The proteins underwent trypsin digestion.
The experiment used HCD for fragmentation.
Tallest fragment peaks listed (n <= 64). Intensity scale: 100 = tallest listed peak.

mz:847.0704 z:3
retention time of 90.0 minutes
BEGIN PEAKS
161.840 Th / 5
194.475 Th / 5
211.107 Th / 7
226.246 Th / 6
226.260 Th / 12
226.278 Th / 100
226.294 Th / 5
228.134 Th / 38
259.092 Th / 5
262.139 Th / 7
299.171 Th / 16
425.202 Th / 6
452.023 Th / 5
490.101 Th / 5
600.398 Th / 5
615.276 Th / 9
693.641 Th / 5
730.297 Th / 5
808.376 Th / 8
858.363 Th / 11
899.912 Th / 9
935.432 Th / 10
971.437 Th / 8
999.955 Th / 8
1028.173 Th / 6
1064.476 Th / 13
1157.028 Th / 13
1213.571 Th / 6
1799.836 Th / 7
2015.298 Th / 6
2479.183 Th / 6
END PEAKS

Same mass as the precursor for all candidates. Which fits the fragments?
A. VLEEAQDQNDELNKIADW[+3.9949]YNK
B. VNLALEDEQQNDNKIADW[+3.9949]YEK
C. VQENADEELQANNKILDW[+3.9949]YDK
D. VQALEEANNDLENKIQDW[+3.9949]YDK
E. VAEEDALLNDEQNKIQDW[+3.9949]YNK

Answer: D
Matched b and y ions: 1 for A, 0 for B, 5 for C, 13 for D and 0 for E.

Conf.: fairly high, 90%
Ion assignments: [(211.107, "b2-NH3"), (228.134, "b2"), (259.092, "EE internal"), (262.139, "y2"), (299.171, "b3"), (425.202, "y3"), (615.276, "y4"), (730.297, "y5"), (858.363, "y6"), (899.912, "y14^2+"), (935.432, "y15^2+"), (971.437, "y7"), (999.955, "y16^2+"), (1064.476, "y17^2+"), (1213.571, "y9")]